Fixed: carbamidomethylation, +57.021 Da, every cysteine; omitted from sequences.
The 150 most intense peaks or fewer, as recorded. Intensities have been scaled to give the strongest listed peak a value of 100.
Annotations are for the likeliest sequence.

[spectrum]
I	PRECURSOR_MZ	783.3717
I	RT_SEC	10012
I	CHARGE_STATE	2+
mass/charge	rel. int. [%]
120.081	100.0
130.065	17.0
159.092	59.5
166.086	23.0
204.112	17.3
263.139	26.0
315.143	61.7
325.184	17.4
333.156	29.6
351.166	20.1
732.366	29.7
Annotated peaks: 120.081 imm. F; 159.092 imm. W; 166.086 y1; 315.143 b2; 325.184 int. PGAV; 333.156 y3-H2O; 351.166 y3; 732.366 y8
Suggested sequence: WQWFWGPGAVQGF
Match probability: 0.80
Observed mass: 1564.729 Da

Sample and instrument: The digestion used trypsin. MS used: Q Exactive Plus.